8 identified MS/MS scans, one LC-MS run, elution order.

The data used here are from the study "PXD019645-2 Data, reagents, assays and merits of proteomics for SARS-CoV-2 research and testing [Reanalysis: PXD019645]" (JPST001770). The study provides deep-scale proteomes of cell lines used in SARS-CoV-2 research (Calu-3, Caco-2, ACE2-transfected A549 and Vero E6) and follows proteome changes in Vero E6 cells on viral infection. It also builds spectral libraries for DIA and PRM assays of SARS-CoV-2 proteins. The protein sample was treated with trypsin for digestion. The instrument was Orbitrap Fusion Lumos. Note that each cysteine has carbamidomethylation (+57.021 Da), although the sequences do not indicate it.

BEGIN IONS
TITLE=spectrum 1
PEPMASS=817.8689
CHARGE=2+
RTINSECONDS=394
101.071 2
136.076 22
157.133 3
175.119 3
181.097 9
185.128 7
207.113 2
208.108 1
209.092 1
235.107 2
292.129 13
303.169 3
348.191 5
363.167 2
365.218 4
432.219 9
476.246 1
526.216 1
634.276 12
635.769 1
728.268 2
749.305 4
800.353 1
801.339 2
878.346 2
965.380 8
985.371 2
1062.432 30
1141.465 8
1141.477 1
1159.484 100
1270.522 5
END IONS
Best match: IAYQPPSEDSDQER (99%)
Formula: C68H103N19O28
Precursor mass error: +0.8 ppm
Matched intensity: 87%
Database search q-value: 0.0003
Assignments: 101.071 is imm(Q), 136.076 is imm(Y), 157.133 is a2, 175.119 is y1, 185.128 is b2, 207.113 is internal-AY-CO, 235.107 is internal-AY, 292.129 is internal-YQ, 348.191 is b3, 363.167 is internal-AYQ, 432.219 is y3, 476.246 is b4, 526.216 is internal-PPSED, 634.276 is y5, 749.305 is y6, 878.346 is y7, 965.380 is y8, 1062.432 is y9, 1141.477 is y10-H2O, 1159.484 is y10, 1270.522 is y11-NH3

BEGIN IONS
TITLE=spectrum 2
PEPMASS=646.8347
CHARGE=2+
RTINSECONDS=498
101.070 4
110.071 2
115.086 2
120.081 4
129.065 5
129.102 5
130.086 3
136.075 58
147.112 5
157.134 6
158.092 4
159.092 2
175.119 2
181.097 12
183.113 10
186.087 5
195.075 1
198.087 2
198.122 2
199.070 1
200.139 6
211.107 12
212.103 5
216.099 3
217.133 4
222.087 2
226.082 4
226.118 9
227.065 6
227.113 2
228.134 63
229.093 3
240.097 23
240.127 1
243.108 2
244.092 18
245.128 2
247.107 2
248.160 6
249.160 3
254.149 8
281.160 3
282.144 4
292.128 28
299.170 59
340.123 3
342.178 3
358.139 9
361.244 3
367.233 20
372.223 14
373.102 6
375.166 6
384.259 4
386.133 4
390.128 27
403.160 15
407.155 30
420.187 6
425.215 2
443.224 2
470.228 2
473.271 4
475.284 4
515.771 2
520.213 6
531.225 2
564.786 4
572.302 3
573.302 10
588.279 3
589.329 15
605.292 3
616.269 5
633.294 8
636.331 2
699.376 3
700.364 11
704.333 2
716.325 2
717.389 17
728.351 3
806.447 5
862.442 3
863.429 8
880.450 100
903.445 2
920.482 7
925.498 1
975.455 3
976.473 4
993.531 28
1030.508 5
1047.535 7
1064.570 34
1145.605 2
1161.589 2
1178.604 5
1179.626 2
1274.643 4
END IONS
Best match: FPQNGLYTPQK (90%)
Formula: C60H89N15O17
Precursor mass error: -1.0 ppm
Matched intensity: 16%
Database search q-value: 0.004
Assignments: 101.070 is imm(Q), 120.081 is imm(F), 129.102 is y1-H2O, 130.086 is y1-NH3, 136.075 is imm(Y), 147.112 is y1, 217.133 is a2, 227.113 is b2-H2O, 245.128 is b2, 372.223 is y3, 473.271 is y4, 515.771 is y9-H2O++, 564.786 is y10-NH3++, 573.302 is y10++, 636.331 is y5, 806.447 is y7, 903.445 is b8-H2O, 920.482 is y8, 1145.605 is y10

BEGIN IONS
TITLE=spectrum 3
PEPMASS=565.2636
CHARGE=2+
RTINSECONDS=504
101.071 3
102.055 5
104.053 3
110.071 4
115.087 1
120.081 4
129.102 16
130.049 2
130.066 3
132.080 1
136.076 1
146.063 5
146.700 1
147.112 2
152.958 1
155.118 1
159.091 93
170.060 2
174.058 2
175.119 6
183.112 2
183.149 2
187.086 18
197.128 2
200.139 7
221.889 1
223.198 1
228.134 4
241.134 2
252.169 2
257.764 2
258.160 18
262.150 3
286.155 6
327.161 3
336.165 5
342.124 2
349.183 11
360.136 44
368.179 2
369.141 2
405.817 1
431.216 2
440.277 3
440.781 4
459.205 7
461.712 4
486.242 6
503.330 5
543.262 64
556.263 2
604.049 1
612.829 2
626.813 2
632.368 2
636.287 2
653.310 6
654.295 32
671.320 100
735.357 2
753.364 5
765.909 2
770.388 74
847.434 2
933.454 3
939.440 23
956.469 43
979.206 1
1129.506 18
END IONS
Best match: (+42.01)-MWVQGHSSR (99%)
Formula: C48H72N16O14S
Precursor mass error: -0.7 ppm
Matched intensity: 82%
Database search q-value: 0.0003
Assignments: 101.071 is imm(Q), 104.053 is imm(M), 110.071 is imm(H), 146.063 is a1, 159.091 is imm(W), 174.058 is b1, 175.119 is y1, 200.139 is internal-VQ-CO, 228.134 is internal-VQ, 258.160 is internal-WV-CO, 262.150 is y2, 286.155 is internal-WV, 327.161 is y6-H2O++, 336.165 is y6++, 342.124 is b2-H2O, 349.183 is y3, 360.136 is b2, 431.216 is a3, 459.205 is b3, 486.242 is y4, 543.262 is y5, 556.263 is precursor-H2O++, 653.310 is y6-H2O, 654.295 is y6-NH3, 671.320 is y6, 753.364 is y7-NH3, 770.388 is y7, 939.440 is y8-NH3, 956.469 is y8

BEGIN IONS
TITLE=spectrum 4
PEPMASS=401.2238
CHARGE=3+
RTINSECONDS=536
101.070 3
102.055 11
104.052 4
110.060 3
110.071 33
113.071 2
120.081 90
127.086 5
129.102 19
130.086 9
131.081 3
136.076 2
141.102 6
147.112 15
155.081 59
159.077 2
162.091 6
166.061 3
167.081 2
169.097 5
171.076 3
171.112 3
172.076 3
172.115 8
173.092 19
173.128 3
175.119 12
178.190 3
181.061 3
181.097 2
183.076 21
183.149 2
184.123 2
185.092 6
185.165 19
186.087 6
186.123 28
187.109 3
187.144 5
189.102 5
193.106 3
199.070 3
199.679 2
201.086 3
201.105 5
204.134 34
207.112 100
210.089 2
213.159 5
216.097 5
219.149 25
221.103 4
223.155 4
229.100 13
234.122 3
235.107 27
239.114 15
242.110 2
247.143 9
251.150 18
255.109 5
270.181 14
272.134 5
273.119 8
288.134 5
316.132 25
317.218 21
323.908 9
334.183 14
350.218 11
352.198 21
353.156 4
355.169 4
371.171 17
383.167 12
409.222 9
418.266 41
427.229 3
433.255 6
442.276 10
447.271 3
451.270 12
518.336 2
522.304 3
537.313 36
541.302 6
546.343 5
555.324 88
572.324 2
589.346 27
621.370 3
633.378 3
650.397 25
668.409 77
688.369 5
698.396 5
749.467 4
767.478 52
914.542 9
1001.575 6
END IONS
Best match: EASFVLHTIGK (99%)
Formula: C55H88N14O16
Precursor mass error: -0.6 ppm
Matched intensity: 69%
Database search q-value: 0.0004
Assignments: 102.055 is a1, 110.071 is imm(H), 120.081 is imm(F), 129.102 is y1-H2O, 130.086 is y1-NH3, 131.081 is internal-AS-CO, 147.112 is y1, 159.077 is internal-AS, 171.112 is internal-IG, 173.092 is a2, 183.076 is b2-H2O, 185.165 is internal-VL-CO, 186.123 is y2-H2O, 187.109 is y2-NH3, 201.086 is b2, 204.134 is y2, 207.112 is internal-SF-CO, 213.159 is internal-VL, 219.149 is internal-FV-CO, 221.103 is internal-HT-H2O, 223.155 is internal-LH-CO, 235.107 is internal-SF, 239.114 is internal-HT, 247.143 is internal-FV, 251.150 is internal-LH, 317.218 is y3, 350.218 is internal-VLH, 352.198 is internal-LHT, 409.222 is internal-HTIG, 418.266 is y4, 537.313 is y5-H2O, 555.324 is y5, 650.397 is y6-H2O, 668.409 is y6, 749.467 is y7-H2O, 767.478 is y7, 914.542 is y8, 1001.575 is y9

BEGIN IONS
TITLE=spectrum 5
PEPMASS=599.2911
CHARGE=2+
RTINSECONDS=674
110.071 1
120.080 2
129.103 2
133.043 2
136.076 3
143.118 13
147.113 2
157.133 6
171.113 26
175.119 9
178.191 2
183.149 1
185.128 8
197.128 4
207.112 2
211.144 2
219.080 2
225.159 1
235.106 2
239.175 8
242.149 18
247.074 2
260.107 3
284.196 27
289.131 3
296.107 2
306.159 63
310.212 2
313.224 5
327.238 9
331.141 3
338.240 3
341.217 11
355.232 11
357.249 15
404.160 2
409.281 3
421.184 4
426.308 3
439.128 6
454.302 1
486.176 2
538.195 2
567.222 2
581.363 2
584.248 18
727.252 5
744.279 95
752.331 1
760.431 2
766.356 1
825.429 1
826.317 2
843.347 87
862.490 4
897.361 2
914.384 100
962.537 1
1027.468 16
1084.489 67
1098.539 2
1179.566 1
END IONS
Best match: IGLAVCYDMR (99%)
Formula: C51H84N14O15S2
Precursor mass error: -0.5 ppm
Matched intensity: 89%
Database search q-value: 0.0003
Assignments: 133.043 is imm(C(cam)), 136.076 is imm(Y), 143.118 is a2, 157.133 is internal-LA-CO, 171.113 is b2, 175.119 is y1, 185.128 is internal-LA, 219.080 is internal-DM-CO, 242.149 is internal-GLA, 247.074 is internal-DM, 260.107 is internal-VC, 284.196 is b3, 289.131 is y2-NH3, 306.159 is y2, 327.238 is a4, 331.141 is internal-AVC, 341.217 is internal-GLAV, 355.232 is b4, 404.160 is y3-NH3, 421.184 is y3, 426.308 is a5, 439.128 is internal-CYD, 454.302 is b5, 538.195 is internal-VCYD, 567.222 is y4-NH3, 584.248 is y4, 727.252 is y5-NH3, 744.279 is y5, 826.317 is y6-NH3, 843.347 is y6, 897.361 is y7-NH3, 914.384 is y7, 1027.468 is y8, 1084.489 is y9

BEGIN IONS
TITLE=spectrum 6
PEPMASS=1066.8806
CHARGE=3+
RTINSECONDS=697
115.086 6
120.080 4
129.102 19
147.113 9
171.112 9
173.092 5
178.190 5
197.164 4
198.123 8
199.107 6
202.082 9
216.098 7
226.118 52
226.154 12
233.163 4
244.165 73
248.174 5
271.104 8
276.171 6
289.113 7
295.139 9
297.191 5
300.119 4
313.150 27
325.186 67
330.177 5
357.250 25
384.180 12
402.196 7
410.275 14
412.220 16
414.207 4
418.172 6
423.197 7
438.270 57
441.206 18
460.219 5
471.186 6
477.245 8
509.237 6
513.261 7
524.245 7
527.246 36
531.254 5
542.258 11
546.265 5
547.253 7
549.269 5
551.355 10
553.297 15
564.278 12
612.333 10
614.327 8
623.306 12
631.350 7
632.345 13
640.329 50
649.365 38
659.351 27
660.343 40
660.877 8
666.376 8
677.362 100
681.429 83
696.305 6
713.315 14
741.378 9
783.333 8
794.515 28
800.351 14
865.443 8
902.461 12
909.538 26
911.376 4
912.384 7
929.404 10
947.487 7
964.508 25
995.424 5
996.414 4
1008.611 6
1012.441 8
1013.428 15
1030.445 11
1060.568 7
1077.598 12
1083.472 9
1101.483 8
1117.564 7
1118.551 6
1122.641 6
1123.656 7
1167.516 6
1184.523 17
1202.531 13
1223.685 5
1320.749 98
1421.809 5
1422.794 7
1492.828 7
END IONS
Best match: KFSNSIPQSQTGNSETATPTNVDLPQVIPK (99%)
Formula: C138H224N38O49
Precursor mass error: -0.1 ppm
Matched intensity: 71%
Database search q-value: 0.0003
Assignments: 120.080 is imm(F), 129.102 is y1-H2O, 147.113 is y1, 171.112 is internal-TP-CO, 173.092 is internal-TA, 198.123 is internal-PQ-CO, 199.107 is internal-TP, 202.082 is internal-SN, 216.098 is internal-QS, 226.118 is internal-PQ, 226.154 is y2-H2O, 244.165 is y2, 248.174 is a2, 271.104 is internal-SNS-H2O, 276.171 is b2, 289.113 is internal-SNS, 295.139 is internal-PQS-H2O, 313.150 is internal-PQS, 325.186 is internal-PQV, 330.177 is b6-H2O++, 357.250 is y3, 402.196 is internal-SNSI, 412.220 is internal-NSIP, 438.270 is internal-LPQV, 441.206 is internal-PQSQ, 460.219 is b4-NH3, 477.245 is b4, 527.246 is internal-PTNVD, 542.258 is internal-PQSQT, 546.265 is b5-H2O, 547.253 is b5-NH3, 564.278 is b5, 640.329 is internal-PTNVDL, 649.365 is a6, 659.351 is b6-H2O, 660.343 is b6-NH3, 660.877 is y12++, 677.362 is b6, 681.429 is y6, 794.515 is y7, 902.461 is b8, 909.538 is y8, 1008.611 is y9, 1117.564 is b10, 1122.641 is y10, 1223.685 is y11, 1320.749 is y12, 1421.809 is y13, 1492.828 is y14

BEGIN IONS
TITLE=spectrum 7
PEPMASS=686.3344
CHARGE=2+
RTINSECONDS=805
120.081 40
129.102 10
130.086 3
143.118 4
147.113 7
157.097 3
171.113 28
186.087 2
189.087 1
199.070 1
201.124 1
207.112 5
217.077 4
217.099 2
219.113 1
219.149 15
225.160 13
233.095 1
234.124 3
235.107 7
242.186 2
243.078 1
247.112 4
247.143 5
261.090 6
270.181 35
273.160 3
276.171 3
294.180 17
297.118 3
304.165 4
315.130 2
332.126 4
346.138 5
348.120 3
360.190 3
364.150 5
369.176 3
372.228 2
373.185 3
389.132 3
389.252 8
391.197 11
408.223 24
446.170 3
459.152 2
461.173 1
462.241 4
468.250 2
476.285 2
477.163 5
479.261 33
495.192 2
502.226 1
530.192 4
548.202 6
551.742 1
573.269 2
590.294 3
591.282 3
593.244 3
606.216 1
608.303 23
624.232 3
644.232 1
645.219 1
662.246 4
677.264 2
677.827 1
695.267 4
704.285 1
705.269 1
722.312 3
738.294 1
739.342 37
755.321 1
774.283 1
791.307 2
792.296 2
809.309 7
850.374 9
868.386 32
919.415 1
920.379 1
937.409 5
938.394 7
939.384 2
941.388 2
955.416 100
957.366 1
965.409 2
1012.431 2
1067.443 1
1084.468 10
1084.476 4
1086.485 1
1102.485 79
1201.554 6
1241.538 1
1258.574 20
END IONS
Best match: LGVFSEMEANFK (99%)
Formula: C62H94N14O19S
Precursor mass error: +0.2 ppm
Matched intensity: 82%
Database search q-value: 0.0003
Assignments: 120.081 is imm(F), 129.102 is y1-H2O, 130.086 is y1-NH3, 143.118 is a2, 147.113 is y1, 157.097 is internal-GV, 171.113 is b2, 186.087 is internal-AN, 207.112 is internal-FS-CO, 217.099 is internal-FS-H2O, 219.149 is internal-VF-CO, 233.095 is internal-EM-CO, 235.107 is internal-FS, 242.186 is a3, 243.078 is internal-EM-H2O, 247.143 is internal-VF, 261.090 is internal-EM, 270.181 is b3, 276.171 is y2-H2O, 294.180 is y2, 297.118 is internal-EAN-H2O, 304.165 is internal-GVF, 315.130 is internal-EAN, 332.126 is internal-MEA, 346.138 is internal-FSE-H2O, 348.120 is internal-SEM, 364.150 is internal-FSE, 391.197 is y3-NH3, 408.223 is y3, 446.170 is internal-MEAN, 461.173 is internal-EMEA, 477.163 is internal-SEME, 479.261 is y4, 495.192 is internal-FSEM, 551.742 is y9++, 590.294 is y5-H2O, 591.282 is y5-NH3, 608.303 is y5, 722.312 is y6-NH3, 739.342 is y6, 850.374 is y7-H2O, 868.386 is y7, 937.409 is y8-H2O, 938.394 is y8-NH3, 955.416 is y8, 1084.476 is y9-H2O, 1102.485 is y9, 1201.554 is y10, 1241.538 is y11-NH3, 1258.574 is y11

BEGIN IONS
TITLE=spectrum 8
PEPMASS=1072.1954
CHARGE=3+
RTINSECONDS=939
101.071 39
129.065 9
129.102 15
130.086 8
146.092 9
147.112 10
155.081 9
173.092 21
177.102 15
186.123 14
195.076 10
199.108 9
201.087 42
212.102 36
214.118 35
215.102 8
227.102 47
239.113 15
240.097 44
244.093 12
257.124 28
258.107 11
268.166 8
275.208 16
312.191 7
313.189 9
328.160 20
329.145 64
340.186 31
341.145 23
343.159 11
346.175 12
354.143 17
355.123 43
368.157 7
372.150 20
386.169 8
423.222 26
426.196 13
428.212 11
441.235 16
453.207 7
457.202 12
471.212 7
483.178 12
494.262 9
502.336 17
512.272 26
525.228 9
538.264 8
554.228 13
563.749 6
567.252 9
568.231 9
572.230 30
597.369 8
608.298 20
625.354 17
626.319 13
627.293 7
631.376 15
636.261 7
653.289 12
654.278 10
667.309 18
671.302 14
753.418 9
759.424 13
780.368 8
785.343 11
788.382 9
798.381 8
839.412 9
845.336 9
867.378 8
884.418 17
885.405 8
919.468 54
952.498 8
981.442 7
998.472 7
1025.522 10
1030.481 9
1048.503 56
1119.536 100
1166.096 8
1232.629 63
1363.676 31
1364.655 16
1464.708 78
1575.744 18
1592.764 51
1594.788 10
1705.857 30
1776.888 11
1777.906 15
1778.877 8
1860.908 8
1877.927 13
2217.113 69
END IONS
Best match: AEQQDVNVNPEITALQTMLAECQENLKK (99%)
Formula: C134H224N38O49S2
Precursor mass error: -0.1 ppm
Matched intensity: 77%
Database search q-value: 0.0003
Assignments: 101.071 is imm(Q), 129.102 is y1-H2O, 130.086 is y1-NH3, 147.112 is y1, 173.092 is a2, 186.123 is internal-VN-CO, 199.108 is internal-PE-CO, 201.087 is b2, 212.102 is internal-NP, 214.118 is internal-VN, 215.102 is internal-DV, 227.102 is internal-PE, 240.097 is internal-EQ-H2O, 244.093 is internal-QD, 257.124 is internal-QQ, 258.107 is internal-EQ, 275.208 is y2, 313.189 is internal-VNV, 328.160 is internal-NVN, 329.145 is b3, 340.186 is internal-PEI, 341.145 is internal-NPE, 343.159 is internal-QDV, 368.157 is internal-EQQ-H2O, 372.150 is internal-QQD, 386.169 is internal-EQQ, 428.212 is internal-DVNV, 441.235 is internal-PEIT, 457.202 is b4, 502.336 is y4, 512.272 is internal-PEITA, 554.228 is b5-H2O, 572.230 is b5, 608.298 is y10-NH3++, 625.354 is internal-PEITAL, 631.376 is y5, 653.289 is b6-H2O, 654.278 is b6-NH3, 671.302 is b6, 759.424 is y6, 785.343 is b7, 788.382 is y13-NH3++, 867.378 is b8-NH3, 884.418 is b8, 919.468 is y7, 981.442 is b9-NH3, 998.472 is b9, 1030.481 is y8-H2O, 1048.503 is y8, 1119.536 is y9, 1166.096 is y20++, 1232.629 is y10, 1363.676 is y11, 1464.708 is y12, 1575.744 is y13-NH3, 1592.764 is y13, 1705.857 is y14, 1776.888 is y15, 1860.908 is y16-NH3, 1877.927 is y16, 2217.113 is y19